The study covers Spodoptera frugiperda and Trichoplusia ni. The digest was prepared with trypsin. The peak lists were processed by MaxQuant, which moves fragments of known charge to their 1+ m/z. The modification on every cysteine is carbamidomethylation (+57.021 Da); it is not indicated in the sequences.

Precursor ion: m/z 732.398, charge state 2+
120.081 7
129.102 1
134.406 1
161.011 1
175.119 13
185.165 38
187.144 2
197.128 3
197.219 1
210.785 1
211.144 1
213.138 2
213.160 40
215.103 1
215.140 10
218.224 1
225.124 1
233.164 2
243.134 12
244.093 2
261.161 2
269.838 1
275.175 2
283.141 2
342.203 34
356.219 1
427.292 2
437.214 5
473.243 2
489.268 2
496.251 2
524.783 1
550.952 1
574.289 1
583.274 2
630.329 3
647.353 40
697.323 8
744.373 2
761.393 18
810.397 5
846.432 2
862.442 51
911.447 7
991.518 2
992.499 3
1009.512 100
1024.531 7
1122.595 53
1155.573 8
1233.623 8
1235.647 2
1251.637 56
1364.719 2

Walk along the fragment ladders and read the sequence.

Neutral precursor mass: 1462.781 Da, from m/z 732.398 at charge 2+.

The y ions, taken from the C-terminus, build up from water plus a proton (19.018):
y1 175.119: +156.101 = R
y3 437.214: +262.095 = a gap that fits D + F, or M + M (order open)
y5 647.353: +210.139 = a gap that fits L/I + P (order open)
y6 761.393: +114.040 = N
y7 862.442: +101.049 = T
y8 1009.512: +147.070 = F
y9 1122.595: +113.083 = L/I
y10 1251.637: +129.042 = E
y11 1364.719: +113.082 = L/I
The whole peptide (MH+) lies 99.07 above the last y ion, matching V

b ladder (N-terminus first), start = proton (1.007):
b2 213.160: +212.153 = a gap that fits L/I + V (order open)
b3 342.203: +129.043 = E

Combined: VLELFTN<gap 210.139><gap 262.095>R. These steps give only the mass of each gap. L = Leu or Ile.

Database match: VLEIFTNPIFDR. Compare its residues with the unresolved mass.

PI weighs 210.137, for the gap of 210.139.
FD weighs 262.095, for the gap of 262.095.
Peptide mass: 1462.782 Da (calculated).

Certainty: 99%
Identified fragments: 120.081 [imm(F)]; 175.119 [y1]; 185.165 [a2]; 211.144 [internal PI]; 213.160 [b2]; 215.140 [internal LE-28]; 225.124 [internal LE-18]; 233.164 [internal IF-28]; 243.134 [internal LE]; 261.161 [internal IF]; 342.203 [b3]; 356.219 [internal LEI]; 437.214 [y3]; 473.243 [internal PIFD]; 496.251 [y8-18^2+]; 630.329 [y5-17]; 647.353 [y5]; 744.373 [y6-17]; 761.393 [y6]; 862.442 [y7]; 1009.512 [y8]; 1122.595 [y9]; 1233.623 [y10-18]; 1251.637 [y10]; 1364.719 [y11]